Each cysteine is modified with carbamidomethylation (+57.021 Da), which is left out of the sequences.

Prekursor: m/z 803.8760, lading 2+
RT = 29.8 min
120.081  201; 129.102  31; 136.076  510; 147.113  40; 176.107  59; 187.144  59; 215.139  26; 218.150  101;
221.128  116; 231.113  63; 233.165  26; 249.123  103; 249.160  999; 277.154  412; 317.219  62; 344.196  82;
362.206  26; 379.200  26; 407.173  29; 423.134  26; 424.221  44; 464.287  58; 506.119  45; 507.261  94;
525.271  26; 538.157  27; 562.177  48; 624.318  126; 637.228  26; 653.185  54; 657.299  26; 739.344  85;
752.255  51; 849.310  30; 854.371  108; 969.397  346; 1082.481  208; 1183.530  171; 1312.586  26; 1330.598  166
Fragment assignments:
y1 +K	147.11
y2 +A	218.15
y3 +V	317.22
y4 +F	464.29
y5 +C	624.32
y6 +D	739.34
y7 +D	854.37
y8 +D	969.40
y9 +I	1082.48
y10 +T	1183.53
y11 +F	1330.60
b2 +YI	277.15
b3 +F	424.22
b4 +T	525.27
y1-18	129.10
y11-18	1312.59
b4-18	507.26
a2	249.16
TI-28 internal	187.14
TI internal	215.14
FT-28 internal	221.13
FT-18 internal	231.11
FT internal	249.12
IFT-18 internal	344.20
IFT internal	362.21
CFV internal	407.17
DCF internal	423.13
DDDC internal	506.12
DDCF internal	538.16
F immonium	120.08
Y immonium	136.08
Likeliest peptide: YIFTIDDDCFVAK
Confidence in the match: very high, 99%
Mods: only the fixed ones
Elemental formula: C74H107N15O23S
Monoisotopic mass: 1605.7385 Da
Bond coverage: 11 of 12
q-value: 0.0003
Measured neutral mass: 1605.737 Da
Order not fixed by the main ion series: Y1-I2

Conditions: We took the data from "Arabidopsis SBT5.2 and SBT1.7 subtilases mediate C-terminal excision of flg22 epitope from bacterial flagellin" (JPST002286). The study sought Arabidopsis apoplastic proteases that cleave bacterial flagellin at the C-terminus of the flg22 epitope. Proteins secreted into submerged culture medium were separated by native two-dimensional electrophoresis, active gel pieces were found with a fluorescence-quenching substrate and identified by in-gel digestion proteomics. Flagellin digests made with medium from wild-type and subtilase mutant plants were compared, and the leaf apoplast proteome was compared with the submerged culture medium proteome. Proteolysis was carried out with trypsin. Fragmentation was carried out by HCD, with Q Exactive as the instrument.